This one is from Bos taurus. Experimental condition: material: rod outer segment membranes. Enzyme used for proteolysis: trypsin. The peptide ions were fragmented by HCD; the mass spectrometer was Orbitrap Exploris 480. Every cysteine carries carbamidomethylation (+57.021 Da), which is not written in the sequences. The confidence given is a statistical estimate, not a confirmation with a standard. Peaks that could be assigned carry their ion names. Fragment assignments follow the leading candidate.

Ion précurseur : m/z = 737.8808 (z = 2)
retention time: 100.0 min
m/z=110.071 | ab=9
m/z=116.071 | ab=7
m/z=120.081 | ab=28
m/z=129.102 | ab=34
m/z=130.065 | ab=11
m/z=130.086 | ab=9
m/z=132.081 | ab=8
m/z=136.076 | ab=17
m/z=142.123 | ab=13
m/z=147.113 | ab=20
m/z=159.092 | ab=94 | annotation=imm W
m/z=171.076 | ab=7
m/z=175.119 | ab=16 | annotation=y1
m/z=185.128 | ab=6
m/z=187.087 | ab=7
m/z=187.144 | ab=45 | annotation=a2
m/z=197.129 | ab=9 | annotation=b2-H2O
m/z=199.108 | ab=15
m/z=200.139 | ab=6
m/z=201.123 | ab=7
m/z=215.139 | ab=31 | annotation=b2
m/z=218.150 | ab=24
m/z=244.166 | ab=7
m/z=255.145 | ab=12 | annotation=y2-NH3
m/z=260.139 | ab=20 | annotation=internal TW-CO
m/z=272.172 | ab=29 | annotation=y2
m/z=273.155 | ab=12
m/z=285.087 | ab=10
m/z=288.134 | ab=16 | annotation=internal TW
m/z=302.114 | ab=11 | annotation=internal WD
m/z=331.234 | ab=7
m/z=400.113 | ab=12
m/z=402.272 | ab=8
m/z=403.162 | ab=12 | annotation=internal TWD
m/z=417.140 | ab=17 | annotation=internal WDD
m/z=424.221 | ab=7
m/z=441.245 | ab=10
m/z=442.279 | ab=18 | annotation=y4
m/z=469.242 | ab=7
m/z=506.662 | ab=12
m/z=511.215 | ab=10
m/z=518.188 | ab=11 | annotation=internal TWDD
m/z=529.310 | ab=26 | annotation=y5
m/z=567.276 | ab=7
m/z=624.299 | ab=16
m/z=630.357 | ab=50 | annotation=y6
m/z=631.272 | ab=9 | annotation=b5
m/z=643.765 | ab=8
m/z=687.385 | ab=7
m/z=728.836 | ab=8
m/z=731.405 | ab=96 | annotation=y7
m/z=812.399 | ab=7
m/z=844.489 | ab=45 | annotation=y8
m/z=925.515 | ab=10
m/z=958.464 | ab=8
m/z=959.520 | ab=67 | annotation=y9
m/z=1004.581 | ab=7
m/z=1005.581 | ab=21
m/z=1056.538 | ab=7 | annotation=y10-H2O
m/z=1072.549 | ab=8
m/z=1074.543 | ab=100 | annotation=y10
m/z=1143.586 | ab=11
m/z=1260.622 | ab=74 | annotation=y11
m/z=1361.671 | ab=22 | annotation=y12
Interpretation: ITWDDLTTSGLPR (confident)
Modified residues: none
Formula: C65H103N17O22
Calculated mass: 1473.7464 Da
Precursor error: +0.5 ppm
Intensity explained: 65%
Backbone bonds with an ion: 11 of 12
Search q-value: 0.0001
Neutral mass: 1473.747 Da